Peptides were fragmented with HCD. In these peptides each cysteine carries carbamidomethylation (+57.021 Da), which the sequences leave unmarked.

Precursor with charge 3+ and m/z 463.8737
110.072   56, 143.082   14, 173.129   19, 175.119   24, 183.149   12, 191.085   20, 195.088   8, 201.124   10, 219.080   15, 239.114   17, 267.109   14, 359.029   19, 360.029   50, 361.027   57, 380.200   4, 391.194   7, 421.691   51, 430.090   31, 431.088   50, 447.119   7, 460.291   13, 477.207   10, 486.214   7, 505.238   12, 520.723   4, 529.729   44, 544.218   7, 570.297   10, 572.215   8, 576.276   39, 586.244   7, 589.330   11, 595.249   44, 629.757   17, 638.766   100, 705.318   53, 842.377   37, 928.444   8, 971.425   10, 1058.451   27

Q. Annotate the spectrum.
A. 110.07 [immonium H] | 173.13 [a2] | 175.12 [y1] | 191.09 [internal SM-CO] | 201.12 [b2] | 219.08 [internal SM] | 239.11 [internal EH-CO] | 267.11 [internal EH] | 391.19 [y3] | 421.69 [y7²⁺] | 477.21 [y8-H2O²⁺] | 486.21 [y8²⁺] | 505.24 [y4] | 520.72 [y9-H2O²⁺] | 529.73 [y9²⁺] | 576.28 [y5] | 586.24 [y10-H2O²⁺] | 595.25 [y10²⁺] | 629.76 [y11-H2O²⁺] | 638.77 [y11²⁺] | 705.32 [y6] | 842.38 [y7] | 971.43 [y8] | 1058.45 [y9]

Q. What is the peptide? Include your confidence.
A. ISMSEHEANSER
Match probability: 99%
Other contenders: n/a

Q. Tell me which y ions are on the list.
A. y1, y3, y4, y5, y6, y7, y8, y9, y10 and y11.

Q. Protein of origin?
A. Dynein axonemal intermediate chain 2 (DNAI2, Q9GZS0), residues 55 to 66.